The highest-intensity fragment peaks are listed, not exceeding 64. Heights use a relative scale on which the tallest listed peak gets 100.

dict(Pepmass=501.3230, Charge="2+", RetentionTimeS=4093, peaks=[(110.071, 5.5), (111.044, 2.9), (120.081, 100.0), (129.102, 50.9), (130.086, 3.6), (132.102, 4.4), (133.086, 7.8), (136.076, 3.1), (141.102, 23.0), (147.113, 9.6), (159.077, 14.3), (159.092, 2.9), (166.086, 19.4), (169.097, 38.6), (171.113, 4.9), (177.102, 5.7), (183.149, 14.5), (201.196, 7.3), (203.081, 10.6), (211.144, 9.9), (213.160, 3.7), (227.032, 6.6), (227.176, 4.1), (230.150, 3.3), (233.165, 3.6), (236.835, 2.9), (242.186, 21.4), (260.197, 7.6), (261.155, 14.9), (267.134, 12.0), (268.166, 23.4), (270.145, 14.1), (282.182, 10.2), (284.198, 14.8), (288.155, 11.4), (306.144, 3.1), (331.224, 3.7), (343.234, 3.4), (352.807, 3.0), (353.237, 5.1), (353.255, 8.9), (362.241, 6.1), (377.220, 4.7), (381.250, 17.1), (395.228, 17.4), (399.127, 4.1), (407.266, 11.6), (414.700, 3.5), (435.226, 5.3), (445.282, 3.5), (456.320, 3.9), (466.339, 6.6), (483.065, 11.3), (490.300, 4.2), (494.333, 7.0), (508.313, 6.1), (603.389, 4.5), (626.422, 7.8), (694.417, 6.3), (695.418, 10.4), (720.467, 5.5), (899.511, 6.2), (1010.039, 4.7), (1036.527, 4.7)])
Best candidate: LPAVILKTF (probable, 85%); or IPAVILKTF (unlikely, 15%)
Leucine and isoleucine cannot be told apart here.
Modified residues: none
Molecular formula: C50H84N10O11
Error: -0.7 ppm
Share of listed intensity explained: 43%
Cleavages seen: 7 of 8
Order not fixed by the main ion series: L1-P2
Explained peaks, assuming the first:
immonium F 120.081
y1 166.086
a2 183.149
b2 211.144
y2 267.134
int. PAV 268.166
b3 282.182
int. AVI 284.198
int. LKT 343.234
a4 353.255
y3-H2O 377.220
b4 381.250
y3 395.228
int. ILKT 456.320
a5 466.339
y4-H2O 490.300
b5 494.333
y4 508.313
y5-H2O 603.389
y6 720.467

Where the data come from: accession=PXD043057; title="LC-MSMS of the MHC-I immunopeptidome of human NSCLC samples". The material is from Homo sapiens. Experimental condition: material: lung tumor tissue; clinical group: non-small cell lung carcinoma; extract: MHC class I immunoprecipitation (W6/32), eluted peptides. The samples were not digested with a protease. The peptides were measured on orbitrap.